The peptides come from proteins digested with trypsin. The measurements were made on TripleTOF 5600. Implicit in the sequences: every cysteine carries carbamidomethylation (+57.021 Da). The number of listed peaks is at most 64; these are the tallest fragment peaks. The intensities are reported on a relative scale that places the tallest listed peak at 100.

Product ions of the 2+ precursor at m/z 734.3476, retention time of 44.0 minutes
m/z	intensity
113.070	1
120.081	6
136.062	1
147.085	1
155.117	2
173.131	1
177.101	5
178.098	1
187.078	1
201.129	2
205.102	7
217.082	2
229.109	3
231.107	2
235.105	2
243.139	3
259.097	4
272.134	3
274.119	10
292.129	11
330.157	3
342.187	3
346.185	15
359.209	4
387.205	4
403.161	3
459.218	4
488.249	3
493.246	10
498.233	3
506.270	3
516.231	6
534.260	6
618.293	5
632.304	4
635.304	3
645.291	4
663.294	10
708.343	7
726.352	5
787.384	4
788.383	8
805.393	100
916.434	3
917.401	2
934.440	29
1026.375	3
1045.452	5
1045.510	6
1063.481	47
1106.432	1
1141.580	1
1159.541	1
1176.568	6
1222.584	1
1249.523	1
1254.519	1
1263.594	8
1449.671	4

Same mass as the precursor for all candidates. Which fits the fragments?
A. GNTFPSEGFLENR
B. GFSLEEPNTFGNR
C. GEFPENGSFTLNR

Answer: B

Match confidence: 99%
Labelled peaks:
120.081: imm(F)
177.101: a(2)
272.134: y(2)-NH3
274.119: b(3)-H2O
292.129: b(3)
346.185: y(3)
387.205: b(4)-H2O
493.246: y(4)
534.260: b(5)
632.304: y(11)++
635.304: a(6)
645.291: b(6)-H2O
663.294: b(6)
708.343: y(6)
787.384: y(7)-H2O
805.393: y(7)
916.434: y(8)-H2O
917.401: y(8)-NH3
934.440: y(8)
1063.481: y(9)
1159.541: y(10)-NH3
1176.568: y(10)
1263.594: y(11)